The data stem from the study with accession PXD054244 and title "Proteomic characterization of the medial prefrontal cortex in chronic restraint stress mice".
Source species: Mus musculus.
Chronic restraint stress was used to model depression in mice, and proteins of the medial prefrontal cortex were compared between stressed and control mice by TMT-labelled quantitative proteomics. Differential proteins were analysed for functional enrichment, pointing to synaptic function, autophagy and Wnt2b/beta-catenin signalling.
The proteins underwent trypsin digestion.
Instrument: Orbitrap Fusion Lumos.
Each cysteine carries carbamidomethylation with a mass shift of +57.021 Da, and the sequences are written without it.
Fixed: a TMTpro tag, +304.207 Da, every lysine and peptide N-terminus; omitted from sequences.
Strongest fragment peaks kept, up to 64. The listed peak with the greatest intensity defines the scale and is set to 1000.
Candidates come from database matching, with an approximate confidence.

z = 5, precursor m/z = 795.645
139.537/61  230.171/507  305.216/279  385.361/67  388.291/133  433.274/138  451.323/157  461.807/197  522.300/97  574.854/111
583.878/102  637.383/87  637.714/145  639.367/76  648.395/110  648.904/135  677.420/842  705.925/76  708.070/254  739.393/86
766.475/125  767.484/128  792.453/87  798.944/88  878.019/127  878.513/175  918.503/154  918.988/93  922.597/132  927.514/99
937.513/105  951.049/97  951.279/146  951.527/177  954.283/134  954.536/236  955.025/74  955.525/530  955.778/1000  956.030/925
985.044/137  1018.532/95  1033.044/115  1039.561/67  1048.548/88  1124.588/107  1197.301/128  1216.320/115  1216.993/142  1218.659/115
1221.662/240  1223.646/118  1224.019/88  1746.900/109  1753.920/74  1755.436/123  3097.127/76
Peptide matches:
1. QGKPEEEAKPDEQGQDEGKPEK, 0.99
Calculated mass: 3973.1711 Da; Neutral mass: 3973.189 Da; Residues whose order the peaks leave open: G2-K3, P4-E5, E7-K9, P10-D11, E12-G14, G18-K19, P20-E21
Fragment annotation: [(305.216, "whole tag"), (433.274, "b1+"), (451.323, "y1+"), (461.807, "b3++"), (574.854, "b5++"), (583.878, "y5++"), (637.383, "b9+++"), (637.714, "b9+++ 13C"), (639.367, "b6++"), (648.395, "y6++"), (677.420, "y3+"), (705.925, "y7++"), (708.070, "b11+++"), (918.503, "y11-NH3++"), (922.597, "b3+"), (1033.044, "y13++"), (1218.659, "b14++"), (1753.920, "b21-NH3++")]